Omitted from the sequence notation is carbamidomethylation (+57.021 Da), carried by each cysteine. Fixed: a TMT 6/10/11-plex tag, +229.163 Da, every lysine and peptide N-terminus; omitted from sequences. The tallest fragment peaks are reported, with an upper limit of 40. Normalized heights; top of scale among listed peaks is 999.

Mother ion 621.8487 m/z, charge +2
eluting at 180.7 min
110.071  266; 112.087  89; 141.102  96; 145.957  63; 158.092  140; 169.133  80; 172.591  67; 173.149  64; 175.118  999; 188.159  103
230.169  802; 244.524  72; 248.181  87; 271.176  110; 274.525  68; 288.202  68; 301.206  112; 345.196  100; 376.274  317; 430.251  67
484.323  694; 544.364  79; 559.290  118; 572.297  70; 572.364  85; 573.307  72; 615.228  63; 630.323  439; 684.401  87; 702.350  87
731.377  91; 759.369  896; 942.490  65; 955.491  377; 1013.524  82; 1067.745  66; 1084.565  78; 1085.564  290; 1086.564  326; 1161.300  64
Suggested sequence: AQ[+0.9840]EAEPVLR
Estimated probability: 99%
Share of listed intensity explained: 65%
Backbone bonds with an ion: 7 of 8
Taxon: Chlamydomonas reinhardtii
Order not shown by the fragments: P6-V7
Peak assignments: 175.118 y1, 288.202 y2, 484.323 y4, 684.401 y6, 942.490 y8, 301.206 b1, 430.251 b2, 559.290 b3, 630.323 b4, 759.369 b5, 955.491 b7, 158.092 y1-NH3, 271.176 y2-NH3, 731.377 a5, 112.087 Imm-R-NH3, 230.169 whole tag

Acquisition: The analysed material came from Chlamydomonas reinhardtii. Sample details: method: TMT 6-plex, Q Exactive Plus. Digest: trypsin. How were the ions fragmented? By HCD.